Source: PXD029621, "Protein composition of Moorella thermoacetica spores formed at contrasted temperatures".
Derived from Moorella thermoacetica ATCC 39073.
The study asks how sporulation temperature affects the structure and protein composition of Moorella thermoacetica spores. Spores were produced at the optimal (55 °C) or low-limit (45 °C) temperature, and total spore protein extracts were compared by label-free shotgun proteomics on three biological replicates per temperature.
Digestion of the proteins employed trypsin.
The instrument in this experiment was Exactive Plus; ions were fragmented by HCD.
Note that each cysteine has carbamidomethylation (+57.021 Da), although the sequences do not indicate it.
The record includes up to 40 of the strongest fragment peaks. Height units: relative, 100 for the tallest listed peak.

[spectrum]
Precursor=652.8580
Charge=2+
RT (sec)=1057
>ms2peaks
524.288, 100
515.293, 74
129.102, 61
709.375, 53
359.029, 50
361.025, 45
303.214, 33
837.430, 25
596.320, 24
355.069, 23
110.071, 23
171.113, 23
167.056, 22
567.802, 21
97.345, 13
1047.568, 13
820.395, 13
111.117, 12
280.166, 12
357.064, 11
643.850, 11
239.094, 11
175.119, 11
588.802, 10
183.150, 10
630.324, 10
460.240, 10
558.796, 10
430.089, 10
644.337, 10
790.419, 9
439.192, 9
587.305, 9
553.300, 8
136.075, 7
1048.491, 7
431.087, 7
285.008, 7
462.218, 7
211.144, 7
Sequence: LGSPLQGHPDRK (prob. 0.99)
Molecular formula: C56H93N19O17
Intensity explained: 62%
Observed mass: 1303.701 Da
Peak identities: 524.29 -> y9(2+), 515.29 -> y4, 129.10 -> y1-18, 709.38 -> y6, 303.21 -> y2, 837.43 -> y7, 596.32 -> y11(2+), 110.07 -> imm. H, 171.11 -> b2, 567.80 -> y10(2+), 1047.57 -> y9, 643.85 -> p-18(2+), 183.15 -> int. PL-28, 558.80 -> y10-18(2+), 644.34 -> p-17(2+), 790.42 -> b8, 587.31 -> y11-18(2+), 211.14 -> int. PL